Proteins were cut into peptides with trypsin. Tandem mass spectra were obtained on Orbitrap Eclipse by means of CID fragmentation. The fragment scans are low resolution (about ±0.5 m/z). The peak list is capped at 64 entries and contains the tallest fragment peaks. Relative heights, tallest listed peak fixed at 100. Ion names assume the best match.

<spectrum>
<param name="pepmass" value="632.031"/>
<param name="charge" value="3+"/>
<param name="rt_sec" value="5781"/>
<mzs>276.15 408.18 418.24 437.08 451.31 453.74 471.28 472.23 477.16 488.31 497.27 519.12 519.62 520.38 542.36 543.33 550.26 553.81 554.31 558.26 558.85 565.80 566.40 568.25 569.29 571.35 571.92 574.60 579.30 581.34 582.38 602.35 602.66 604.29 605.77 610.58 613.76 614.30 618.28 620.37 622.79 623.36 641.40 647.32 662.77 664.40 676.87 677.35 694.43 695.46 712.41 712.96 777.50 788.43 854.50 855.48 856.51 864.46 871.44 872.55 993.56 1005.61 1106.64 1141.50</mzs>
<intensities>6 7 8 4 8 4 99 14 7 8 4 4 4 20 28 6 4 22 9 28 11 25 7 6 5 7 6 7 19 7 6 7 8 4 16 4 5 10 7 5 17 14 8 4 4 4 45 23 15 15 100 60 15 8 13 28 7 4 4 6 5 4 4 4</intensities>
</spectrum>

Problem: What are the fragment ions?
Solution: y4 at 471.28; y5 at 542.36; y6 at 641.40; y7 at 788.43; y8^2+ at 451.31; b3 at 664.40; b4 at 777.50; b5 at 864.46; b6 at 993.56; b7 at 1106.64; b7^2+ at 553.81; b9^2+ at 676.87; b10^2+ at 712.41; y6-H2O at 623.36; y4 isotope at 472.23; y5 isotope at 543.33

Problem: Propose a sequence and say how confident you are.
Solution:
1. [TMTpro]-VFLLSELM[Oxidation]VAPAQR (prob. 0.99)